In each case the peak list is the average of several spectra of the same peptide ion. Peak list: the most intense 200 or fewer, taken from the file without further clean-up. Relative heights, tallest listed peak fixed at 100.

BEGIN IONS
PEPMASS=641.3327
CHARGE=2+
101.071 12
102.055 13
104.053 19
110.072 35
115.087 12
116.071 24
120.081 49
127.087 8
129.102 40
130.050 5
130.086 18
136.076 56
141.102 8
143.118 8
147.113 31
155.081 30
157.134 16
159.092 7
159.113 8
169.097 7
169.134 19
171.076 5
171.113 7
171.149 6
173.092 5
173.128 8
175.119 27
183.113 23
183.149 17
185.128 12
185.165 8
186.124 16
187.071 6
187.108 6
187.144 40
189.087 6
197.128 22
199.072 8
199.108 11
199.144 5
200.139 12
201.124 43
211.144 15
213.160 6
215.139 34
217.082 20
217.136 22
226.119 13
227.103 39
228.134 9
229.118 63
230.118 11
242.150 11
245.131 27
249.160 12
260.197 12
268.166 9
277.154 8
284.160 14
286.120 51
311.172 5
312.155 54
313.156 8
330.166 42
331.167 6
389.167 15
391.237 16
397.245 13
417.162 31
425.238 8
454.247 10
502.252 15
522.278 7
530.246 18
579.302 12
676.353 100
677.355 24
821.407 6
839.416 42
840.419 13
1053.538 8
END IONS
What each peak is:
147.113 y1
260.197 y2
391.237 y3
522.278 y4
579.302 y5
676.353 y6
839.416 y7
1053.538 y9
229.118 b2
330.166 b3
129.102 y1-H2O
130.086 y1-NH3
312.155 b3-H2O
425.238 b4-H2O
201.124 a2
286.120 internal-PGM
417.162 internal-PGMM
530.246 internal-PGMML
104.053 imm(M)
136.076 imm(Y)
230.118 b2 M+1
313.156 b3-H2O M+1
331.167 b3 M+1
677.355 y6 M+1
840.419 y7 M+1
Peptide call: LDTLYPGMMLK, probability 0.99
Theoretical neutral mass: 1280.6509 Da; Species: Escherichia coli

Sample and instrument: Source species: Escherichia coli. Fragmentation type: HCD.